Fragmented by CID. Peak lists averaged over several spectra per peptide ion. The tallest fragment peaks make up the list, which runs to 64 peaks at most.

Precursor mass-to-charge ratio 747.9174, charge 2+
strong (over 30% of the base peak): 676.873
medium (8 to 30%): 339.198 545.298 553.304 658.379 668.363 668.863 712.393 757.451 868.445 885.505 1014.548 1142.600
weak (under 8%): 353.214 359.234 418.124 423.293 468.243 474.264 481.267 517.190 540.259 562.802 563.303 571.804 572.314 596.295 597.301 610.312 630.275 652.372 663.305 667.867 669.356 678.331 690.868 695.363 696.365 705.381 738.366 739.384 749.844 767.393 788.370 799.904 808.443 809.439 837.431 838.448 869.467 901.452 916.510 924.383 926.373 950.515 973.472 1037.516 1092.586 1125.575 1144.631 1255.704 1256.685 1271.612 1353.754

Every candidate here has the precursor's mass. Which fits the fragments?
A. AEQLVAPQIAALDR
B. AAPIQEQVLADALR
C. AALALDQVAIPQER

The answer is B. b and y ions matched: 7 for A, 18 for B and 2 for C.

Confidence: high, 99%
Peaks accounted for:
m/z 339.198: PIQ internal
m/z 353.214: b4
m/z 359.234: y3
m/z 468.243: PIQE internal
m/z 474.264: y4
m/z 481.267: b5
m/z 545.298: y5
m/z 562.802: y10-H2O^2
m/z 563.303: y10-NH3^2
m/z 571.804: y10^2
m/z 572.314: y10^2+i
m/z 596.295: PIQEQ internal
m/z 610.312: b6
m/z 658.379: y6
m/z 667.867: y12-H2O^2
m/z 668.363: y12-NH3^2
m/z 668.863: y12-NH3^2+i
m/z 669.356: y12-NH3^2+2i
m/z 676.873: y12^2
m/z 695.363: PIQEQV internal
m/z 712.393: y13^2
m/z 738.366: b7
m/z 739.384: parent-NH3^2
m/z 757.451: y7
m/z 809.439: a8
m/z 837.431: b8
m/z 838.448: b8+i
m/z 885.505: y8
m/z 950.515: b9
m/z 1014.548: y9
m/z 1125.575: y10-NH3
m/z 1142.600: y10
m/z 1255.704: y11